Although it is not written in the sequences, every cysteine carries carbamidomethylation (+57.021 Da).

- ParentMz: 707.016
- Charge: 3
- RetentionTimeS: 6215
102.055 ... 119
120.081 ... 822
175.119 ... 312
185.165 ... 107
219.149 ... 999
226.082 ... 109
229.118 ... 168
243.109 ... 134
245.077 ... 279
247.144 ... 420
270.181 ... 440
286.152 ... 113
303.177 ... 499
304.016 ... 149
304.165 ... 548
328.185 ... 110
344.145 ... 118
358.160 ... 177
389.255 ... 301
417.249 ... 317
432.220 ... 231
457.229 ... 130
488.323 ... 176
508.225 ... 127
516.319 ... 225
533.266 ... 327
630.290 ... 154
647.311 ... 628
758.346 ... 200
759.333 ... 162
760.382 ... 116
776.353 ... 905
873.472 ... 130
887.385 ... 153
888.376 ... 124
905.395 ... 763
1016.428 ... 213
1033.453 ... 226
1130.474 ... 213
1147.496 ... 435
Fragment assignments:
- immonium E, 102.055
- immonium F, 120.081
- y(1), 175.119
- a(2), 219.149
- internal ID, 229.118
- internal NQ, 243.109
- internal DE, 245.077
- b(2), 247.144
- internal VGL, 270.181
- b(3)-H2O, 286.152
- y(2), 303.177
- b(3), 304.165
- internal VID, 328.185
- internal DEV, 344.145
- internal IDE, 358.160
- a(4), 389.255
- b(4), 417.249
- y(3), 432.220
- internal VIDE, 457.229
- a(5), 488.323
- y(8)-H2O++, 508.225
- b(5), 516.319
- y(4), 533.266
- y(5)-NH3, 630.290
- y(5), 647.311
- y(6)-H2O, 758.346
- y(6)-NH3, 759.333
- y(6), 776.353
- b(8), 873.472
- y(7)-H2O, 887.385
- y(7)-NH3, 888.376
- y(7), 905.395
- y(8)-NH3, 1016.428
- y(8), 1033.453
- y(9)-NH3, 1130.474
- y(9), 1147.496
Possible sequences:
1. FVGLVIDEVNQEENTEQR: near certain, 99%
Modified residues: none; Molecular formula: C90H143N25O34; Bonds covered: 14 of 17; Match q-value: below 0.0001; Protein's organism: Helicobacter cinaedi

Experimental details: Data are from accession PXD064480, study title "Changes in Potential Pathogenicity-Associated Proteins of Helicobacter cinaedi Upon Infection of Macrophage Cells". The biological source of the sample is Helicobacter cinaedi CCUG 18818 = ATCC BAA-847. Experimental condition: strain: ATCC BAA-847. The protein sample was treated with trypsin for digestion. Spectrometer: Q Exactive HF.